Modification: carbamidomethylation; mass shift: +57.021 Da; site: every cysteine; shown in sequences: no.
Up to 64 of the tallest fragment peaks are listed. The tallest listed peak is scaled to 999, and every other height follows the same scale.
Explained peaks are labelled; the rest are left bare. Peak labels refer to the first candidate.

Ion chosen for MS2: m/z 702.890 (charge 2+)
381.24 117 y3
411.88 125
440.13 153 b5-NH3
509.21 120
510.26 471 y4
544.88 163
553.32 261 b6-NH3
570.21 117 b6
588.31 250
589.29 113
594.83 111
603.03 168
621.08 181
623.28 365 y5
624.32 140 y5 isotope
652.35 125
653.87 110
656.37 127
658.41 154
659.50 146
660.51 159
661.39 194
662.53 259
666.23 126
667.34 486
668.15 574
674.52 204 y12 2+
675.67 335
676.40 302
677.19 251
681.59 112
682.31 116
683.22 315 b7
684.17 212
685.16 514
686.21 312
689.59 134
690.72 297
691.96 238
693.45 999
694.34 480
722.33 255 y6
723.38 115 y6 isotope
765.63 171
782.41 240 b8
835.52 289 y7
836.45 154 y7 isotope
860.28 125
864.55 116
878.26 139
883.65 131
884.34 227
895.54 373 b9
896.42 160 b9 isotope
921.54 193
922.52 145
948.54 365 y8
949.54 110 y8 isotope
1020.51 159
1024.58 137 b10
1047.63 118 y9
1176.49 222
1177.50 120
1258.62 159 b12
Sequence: GGNEVLLVIEAYK
Estimated confidence: 0.99
Elemental formula: C64H105N15O20
Share of listed intensity explained: 32%
Bonds covered: 9 of 12
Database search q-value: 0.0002
Measured neutral mass: 1403.765 Da

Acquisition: Protease used: trypsin. Dissociation method: CID. Fragment m/z values are accurate only to about 0.5.